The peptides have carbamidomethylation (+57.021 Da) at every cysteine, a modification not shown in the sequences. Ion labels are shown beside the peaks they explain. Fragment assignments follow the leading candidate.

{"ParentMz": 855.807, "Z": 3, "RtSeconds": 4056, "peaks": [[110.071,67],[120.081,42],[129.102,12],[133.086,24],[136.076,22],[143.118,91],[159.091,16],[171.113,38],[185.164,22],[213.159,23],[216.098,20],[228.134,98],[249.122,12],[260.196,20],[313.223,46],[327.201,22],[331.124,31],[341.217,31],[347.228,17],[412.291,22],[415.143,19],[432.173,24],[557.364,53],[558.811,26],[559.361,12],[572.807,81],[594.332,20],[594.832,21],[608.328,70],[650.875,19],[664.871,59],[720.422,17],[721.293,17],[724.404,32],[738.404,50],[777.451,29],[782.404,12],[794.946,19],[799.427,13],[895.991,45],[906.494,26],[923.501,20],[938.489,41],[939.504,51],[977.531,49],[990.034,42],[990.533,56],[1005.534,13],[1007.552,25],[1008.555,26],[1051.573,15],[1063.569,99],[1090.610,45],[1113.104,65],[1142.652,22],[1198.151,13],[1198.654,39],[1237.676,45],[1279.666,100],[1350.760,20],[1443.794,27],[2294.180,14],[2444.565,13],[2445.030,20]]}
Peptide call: no peptide assigned
Precursor neutral mass: 2564.399 Da

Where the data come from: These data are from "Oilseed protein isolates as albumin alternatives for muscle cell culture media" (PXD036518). The digest was prepared with trypsin. Instrument: Orbitrap Exploris 480; fragmentation: HCD.